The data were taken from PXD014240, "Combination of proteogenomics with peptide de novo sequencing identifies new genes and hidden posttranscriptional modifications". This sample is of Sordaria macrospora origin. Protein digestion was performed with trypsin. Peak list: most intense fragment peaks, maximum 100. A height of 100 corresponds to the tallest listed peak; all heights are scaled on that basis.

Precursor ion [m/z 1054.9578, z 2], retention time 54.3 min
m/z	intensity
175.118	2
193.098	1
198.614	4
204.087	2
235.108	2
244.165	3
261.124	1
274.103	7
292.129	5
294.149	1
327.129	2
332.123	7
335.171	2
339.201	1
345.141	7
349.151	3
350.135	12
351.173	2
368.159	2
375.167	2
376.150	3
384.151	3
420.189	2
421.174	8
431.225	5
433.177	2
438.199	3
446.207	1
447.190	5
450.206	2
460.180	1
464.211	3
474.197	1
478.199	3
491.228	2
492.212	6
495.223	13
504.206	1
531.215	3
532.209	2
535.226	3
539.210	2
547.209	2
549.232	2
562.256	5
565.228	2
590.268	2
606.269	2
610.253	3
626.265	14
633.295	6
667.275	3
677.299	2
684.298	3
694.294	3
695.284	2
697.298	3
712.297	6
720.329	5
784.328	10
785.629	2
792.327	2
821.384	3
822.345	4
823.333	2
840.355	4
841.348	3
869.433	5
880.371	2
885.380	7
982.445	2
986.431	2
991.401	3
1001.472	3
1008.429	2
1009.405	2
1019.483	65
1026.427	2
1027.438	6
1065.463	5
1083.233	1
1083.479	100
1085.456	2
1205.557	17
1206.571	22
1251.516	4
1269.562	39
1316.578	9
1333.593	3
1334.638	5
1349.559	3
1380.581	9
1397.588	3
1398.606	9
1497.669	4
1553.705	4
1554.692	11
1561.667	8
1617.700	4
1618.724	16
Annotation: y2 294.149, y3 351.173, y4 438.199, y5 495.223, y6 626.265, y7 697.298, y8 784.328, y9 885.380, y10 986.431, y11 1083.479, y12 1269.562, y15 1617.700, b2 235.108, b3 350.135, b4 421.174, b5 492.212, b6 549.232, b7 712.297, b8 840.355, b9 1026.427, y4-H2O 420.189, y5-CH4SO 431.225, y5-NH3 478.199, y9-CH4SO 821.384, y11-CH4SO 1019.483, y11-H2O 1065.463, y12-CH4SO 1205.557, y13-NH3 1380.581, y15-CH4SO 1553.705, b3-H2O 332.123, b5-H2O 474.197, b6-H2O 531.215, b7-H2O 694.294, b8-H2O 822.345, b8-NH3 823.333, b9-H2O 1008.429, b9-NH3 1009.405, a5 464.211, a7 684.298, SDA internal 274.103, YQ internal 292.129, SDAA internal 345.141, GYQ internal 349.151
Call: FSDAAGYQWPTTSAMGSGM[Oxidation]K (99%)
Mods: oxidation on M19 | Precursor error: +1.5 ppm | Protein: Glucose-6-phosphate 1-dehydrogenase (SMACR_04606, A0A8S8ZYY3) | Organism: Sordaria macrospora | Residues whose order the peaks leave open: F1-S2, M19-K20